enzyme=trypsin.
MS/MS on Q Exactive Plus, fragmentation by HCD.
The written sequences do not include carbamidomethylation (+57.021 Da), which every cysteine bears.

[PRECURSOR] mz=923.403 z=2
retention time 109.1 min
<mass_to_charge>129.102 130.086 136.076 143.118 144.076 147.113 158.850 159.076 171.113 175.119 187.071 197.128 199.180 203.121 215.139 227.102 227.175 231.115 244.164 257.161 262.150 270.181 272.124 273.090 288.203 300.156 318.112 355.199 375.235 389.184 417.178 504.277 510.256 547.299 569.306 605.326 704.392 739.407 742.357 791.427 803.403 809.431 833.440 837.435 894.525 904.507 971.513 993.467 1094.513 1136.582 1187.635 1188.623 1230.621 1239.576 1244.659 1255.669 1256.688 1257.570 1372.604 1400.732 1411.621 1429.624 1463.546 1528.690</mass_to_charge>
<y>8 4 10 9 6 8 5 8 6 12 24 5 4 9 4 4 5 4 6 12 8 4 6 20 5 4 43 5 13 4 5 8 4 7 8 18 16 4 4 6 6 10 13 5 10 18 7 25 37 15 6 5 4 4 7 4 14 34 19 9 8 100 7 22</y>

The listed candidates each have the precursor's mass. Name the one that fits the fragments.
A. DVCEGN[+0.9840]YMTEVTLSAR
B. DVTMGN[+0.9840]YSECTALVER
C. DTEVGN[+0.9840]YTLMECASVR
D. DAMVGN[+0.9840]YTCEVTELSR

Pick D, DAMVGN[+0.9840]YTCEVTELSR.

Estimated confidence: very strong
Labelled peaks: y1 175.119, y2 262.150, y3 375.235, y4 504.277, y5 605.326, y6 704.392, y7 833.440, y8 993.467, y9 1094.513, y10 1257.570, y11 1372.604, y12 1429.624, y13 1528.690, b2 187.071, b3 318.112, b4 417.178, y10-H2O 1239.576, y12-H2O 1411.621, a2 159.076, a4 389.184, int MV-CO 203.121, int MV 231.115, int VGN[+0.9840] 272.124, imm. Y 136.076